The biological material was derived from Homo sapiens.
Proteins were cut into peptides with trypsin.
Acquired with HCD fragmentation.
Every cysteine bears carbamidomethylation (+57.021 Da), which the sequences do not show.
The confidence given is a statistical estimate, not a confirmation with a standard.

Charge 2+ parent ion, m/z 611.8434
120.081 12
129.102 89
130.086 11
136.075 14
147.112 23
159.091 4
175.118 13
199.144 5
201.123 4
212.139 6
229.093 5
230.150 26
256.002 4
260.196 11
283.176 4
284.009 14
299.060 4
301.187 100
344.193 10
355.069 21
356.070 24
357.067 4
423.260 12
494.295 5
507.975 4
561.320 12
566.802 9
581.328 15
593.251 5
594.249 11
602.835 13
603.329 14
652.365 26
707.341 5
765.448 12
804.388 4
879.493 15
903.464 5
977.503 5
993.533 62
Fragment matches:
147.112,y1 +K
260.196,y2 +L
423.260,y3 +Y
494.295,y4 +A
581.328,y5 +S
652.365,y6 +A
765.448,y7 +L
879.493,y8 +N
993.533,y9 +N
561.320,y10²⁺ +K
230.150,b2 +TK
344.193,b3 +N
129.102,y1-H2O
130.086,y1-NH3
212.139,b2-H2O
602.835,p-H2O²⁺
603.329,p-NH3²⁺
229.093,int(NN)
136.075,imm(Y)
Leading candidate: TKNNLASAYLK
Posterior probability: 0.99
Modified residues: none; Chemical formula: C54H91N15O17; Theoretical neutral mass: 1221.6717 Da; Precursor mass error: +0.4 ppm; Bond coverage: 10 of 10; Protein match: Kinesin light chain 3 (KLC3, Q6P597); Protein positions: 377-387; Residues the ladder does not order: none